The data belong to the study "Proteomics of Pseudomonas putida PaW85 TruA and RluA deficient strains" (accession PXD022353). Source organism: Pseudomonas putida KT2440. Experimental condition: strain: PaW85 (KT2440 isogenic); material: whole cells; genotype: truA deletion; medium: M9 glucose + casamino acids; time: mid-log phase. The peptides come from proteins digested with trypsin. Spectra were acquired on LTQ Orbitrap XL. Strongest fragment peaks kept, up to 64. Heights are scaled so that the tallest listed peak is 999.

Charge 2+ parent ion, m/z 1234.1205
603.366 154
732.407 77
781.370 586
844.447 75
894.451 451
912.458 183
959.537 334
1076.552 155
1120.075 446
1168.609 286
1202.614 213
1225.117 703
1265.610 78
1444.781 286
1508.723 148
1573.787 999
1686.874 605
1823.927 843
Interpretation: MPSGGTIHIEEIQDQVELALMR
Match confidence: 90%
Lower-ranked matches: -
Monoisotopic mass: 2466.2247 Da | Cleavages seen: 10 of 21 | Protein match: Ribonucleoside-diphosphate reductase (nrdA, Q88NM8) | Organism: Pseudomonas putida | Stretches of unproven order: G4-I7, E10-I12, Q13-D14, Q15-V16, L18-R22
Labelled peaks:
ion	m/z
y5	603.366
y6	732.407
b8	781.370
b9	894.451
y15^2+	912.458
y8	959.537
y19^2+	1076.552
y20^2+	1120.075
y21^2+	1168.609
y10	1202.614
parent-H2O^2+	1225.117
b12	1265.610
b14	1508.723
y13	1573.787
y14	1686.874
y15	1823.927